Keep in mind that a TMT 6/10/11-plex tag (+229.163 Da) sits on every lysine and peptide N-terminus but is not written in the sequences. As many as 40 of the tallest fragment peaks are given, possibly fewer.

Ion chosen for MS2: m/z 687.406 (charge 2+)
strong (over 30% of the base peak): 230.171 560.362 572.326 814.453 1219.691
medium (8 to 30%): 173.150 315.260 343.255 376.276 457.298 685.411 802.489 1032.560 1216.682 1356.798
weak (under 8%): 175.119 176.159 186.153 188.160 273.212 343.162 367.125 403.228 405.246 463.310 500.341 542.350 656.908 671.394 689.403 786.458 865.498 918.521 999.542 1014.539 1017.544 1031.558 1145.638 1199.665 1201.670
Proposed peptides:
* LNDLEPSK	secure
PTMs: only the fixed ones
Formula: C55[13C]8H106N12[15N]2O19
From protein: VAMP associated protein A (VAPA, A0A8C0Q851)
Location: 276-283
Protein's organism: Canis lupus
Measured neutral mass: 1372.797 Da
Residues the ladder does not order: none
Annotation: intact tag 230.17 | a1 315.26 | int NDL 343.16 | b1 343.26 | y1 376.28 | b2 457.30 | y2 463.31 | y3-H2O 542.35 | y3 560.36 | b3 572.33 | y4-H2O 671.39 | b4 685.41 | y4 689.40 | a5 786.46 | y5 802.49 | b5 814.45 | y7-NH3 1014.54 | y7 1031.56

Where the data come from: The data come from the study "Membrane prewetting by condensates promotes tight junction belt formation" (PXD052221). Source species: Canis lupus familiaris. Sample conditions: strain: MDCK-II. Digest: trypsin. Note that the instrument was Orbitrap Fusion Lumos.